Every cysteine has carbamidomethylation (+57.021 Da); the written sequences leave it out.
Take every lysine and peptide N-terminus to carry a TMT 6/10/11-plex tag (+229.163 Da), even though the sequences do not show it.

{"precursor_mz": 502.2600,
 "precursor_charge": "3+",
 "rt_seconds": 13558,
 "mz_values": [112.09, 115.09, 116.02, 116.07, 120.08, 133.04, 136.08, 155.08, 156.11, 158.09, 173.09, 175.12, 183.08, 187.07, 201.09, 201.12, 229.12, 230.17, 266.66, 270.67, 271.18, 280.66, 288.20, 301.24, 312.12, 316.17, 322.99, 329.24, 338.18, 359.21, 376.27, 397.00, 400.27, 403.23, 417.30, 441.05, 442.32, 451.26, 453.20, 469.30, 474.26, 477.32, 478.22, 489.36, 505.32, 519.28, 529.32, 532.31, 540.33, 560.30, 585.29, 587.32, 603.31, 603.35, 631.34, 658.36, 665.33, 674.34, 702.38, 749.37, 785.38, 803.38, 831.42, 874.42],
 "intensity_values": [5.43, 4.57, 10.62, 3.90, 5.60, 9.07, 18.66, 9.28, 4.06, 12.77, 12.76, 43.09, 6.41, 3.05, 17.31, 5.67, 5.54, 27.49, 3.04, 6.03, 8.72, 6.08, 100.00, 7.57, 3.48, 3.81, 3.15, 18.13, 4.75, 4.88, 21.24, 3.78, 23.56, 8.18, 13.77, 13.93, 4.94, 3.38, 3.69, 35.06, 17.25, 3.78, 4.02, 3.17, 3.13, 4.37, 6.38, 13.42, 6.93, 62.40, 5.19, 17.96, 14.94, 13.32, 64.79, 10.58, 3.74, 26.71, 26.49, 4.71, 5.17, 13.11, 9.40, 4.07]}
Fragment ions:
175.12 → y1 +R
288.20 → y2 +L
403.23 → y3 +D
474.26 → y4 +A
603.31 → y5 +E
674.34 → y6 +A
803.38 → y7 +E
874.42 → y8 +A
329.24 → b1 +V
400.27 → b2 +A
560.30 → b3 +C
631.34 → b4 +A
702.38 → b5 +A
831.42 → b6 +E
158.09 → y1-NH3
271.18 → y2-NH3
585.29 → y5-H2O
785.38 → y7-H2O
301.24 → a1
532.31 → a3
603.35 → a4
173.09 → internal AE-CO
183.08 → internal AE-H2O
187.07 → internal AD
201.09 → internal AE
201.12 → internal DL-CO
229.12 → internal DL
112.09 → imm R-NH3
133.04 → imm C(cam)
230.17 → intact tag
Best candidate: VACAAEAEADLR
Assignment confidence: secure, 99%
Chemical formula: C59[13C]4H106N17[15N]O22S; Calculated monoisotopic mass: 1503.7554 Da; Precursor mass error: +1.8 ppm; Bonds covered: 11 of 11; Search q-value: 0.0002; Protein: Cyclic nucleotide-binding domain-containing protein (CHLRE_01g069837v5, A0A2K3E8I9); Location: 80-91; Protein's organism: Chlamydomonas reinhardtii; Precursor neutral mass: 1503.758 Da; Order not shown by the fragments: none

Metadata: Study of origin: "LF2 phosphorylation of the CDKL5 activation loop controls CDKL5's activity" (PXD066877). The material is from Chlamydomonas reinhardtii. Experimental condition: method: TMT 6-plex, Q Exactive Plus. Proteins were cut into peptides with trypsin. Fragmentation was done with HCD.